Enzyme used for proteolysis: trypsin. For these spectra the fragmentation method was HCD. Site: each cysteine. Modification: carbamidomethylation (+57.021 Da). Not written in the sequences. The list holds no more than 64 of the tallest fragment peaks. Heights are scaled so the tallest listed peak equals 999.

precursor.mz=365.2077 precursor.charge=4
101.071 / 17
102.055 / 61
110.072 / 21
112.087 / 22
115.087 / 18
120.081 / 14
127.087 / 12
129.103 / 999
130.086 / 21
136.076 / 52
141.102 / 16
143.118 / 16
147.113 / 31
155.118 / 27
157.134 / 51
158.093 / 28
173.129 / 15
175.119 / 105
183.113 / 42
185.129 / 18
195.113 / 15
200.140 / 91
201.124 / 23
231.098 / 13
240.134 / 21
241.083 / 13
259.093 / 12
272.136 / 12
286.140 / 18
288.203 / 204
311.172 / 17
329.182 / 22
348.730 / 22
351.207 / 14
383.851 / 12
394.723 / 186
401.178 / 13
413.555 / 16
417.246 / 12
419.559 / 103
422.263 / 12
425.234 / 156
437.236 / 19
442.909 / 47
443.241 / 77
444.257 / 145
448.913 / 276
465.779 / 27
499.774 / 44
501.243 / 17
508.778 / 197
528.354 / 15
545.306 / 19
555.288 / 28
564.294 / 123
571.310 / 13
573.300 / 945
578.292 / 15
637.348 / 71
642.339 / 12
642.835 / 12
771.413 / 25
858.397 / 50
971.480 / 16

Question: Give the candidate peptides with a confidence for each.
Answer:
#1 LAKEEVSRQELR (confidence 99%)

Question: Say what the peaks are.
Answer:
  175.119 y1
  288.203 y2
  417.246 y3
  545.306 y4
  351.207 y5++
  394.723 y6++
  444.257 y7++
  508.778 y8++
  573.300 y9++
  637.348 y10++
  425.234 y10+++
  448.913 y11+++
  185.129 b2
  571.310 b5
  158.093 y1-NH3
  771.413 y6-NH3
  499.774 y8-H2O++
  564.294 y9-H2O++
  157.134 a2
  200.140 int. AK
  231.098 int. EE-CO
  241.083 int. EE-H2O
  259.093 int. EE
  311.172 int. AKE-H2O
  329.182 int. AKE
  501.243 int. SRQE
  101.071 immonium Q
  102.055 immonium E
  112.087 immonium R-NH3